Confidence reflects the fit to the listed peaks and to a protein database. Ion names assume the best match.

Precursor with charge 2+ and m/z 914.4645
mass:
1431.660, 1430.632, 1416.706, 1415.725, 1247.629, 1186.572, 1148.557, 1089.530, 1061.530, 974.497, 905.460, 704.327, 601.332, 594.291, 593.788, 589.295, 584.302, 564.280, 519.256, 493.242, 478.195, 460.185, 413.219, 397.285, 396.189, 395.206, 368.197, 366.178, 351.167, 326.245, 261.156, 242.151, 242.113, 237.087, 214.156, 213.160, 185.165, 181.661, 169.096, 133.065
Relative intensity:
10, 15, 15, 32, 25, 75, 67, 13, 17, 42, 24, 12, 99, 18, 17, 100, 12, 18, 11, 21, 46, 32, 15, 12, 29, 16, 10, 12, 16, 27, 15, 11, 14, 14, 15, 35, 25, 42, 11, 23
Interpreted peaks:
ion	m/z
y2	261.156
y6	601.332
y9	974.497
y10	1061.530
y11	1148.557
y12	1247.629
y14	1415.725
b2	242.151
b4	413.219
y6-NH3	584.302
b4-H2O	395.206
b4-NH3	396.189
b5-NH3	493.242
b6-NH3	564.280
a2	214.156
parent-H2O²⁺	905.460
int PA	169.096
int PGS	242.113
Call: QLGNPAVSSPFEPGSVNK, probability 90%
Modifications: none
Calculated mass: 1826.9163 Da
Intensity explained: 45%
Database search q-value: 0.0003
Source protein: Penicillin-binding protein PbpB (pbpB, L0T911)
Location: 372-389
Organism: Mycobacterium tuberculosis
Observed mass: 1826.914 Da
Residues whose order the peaks leave open: Q1-L2, G3-N4, P5-A6, P10-E12, P13-V16, N17-K18

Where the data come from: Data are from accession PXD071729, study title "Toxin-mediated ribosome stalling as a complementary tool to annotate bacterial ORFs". The sample under study is from Mycobacterium tuberculosis H37Rv. The protein sample was treated with trypsin for digestion. Measurements were performed with Orbitrap Eclipse as the instrument.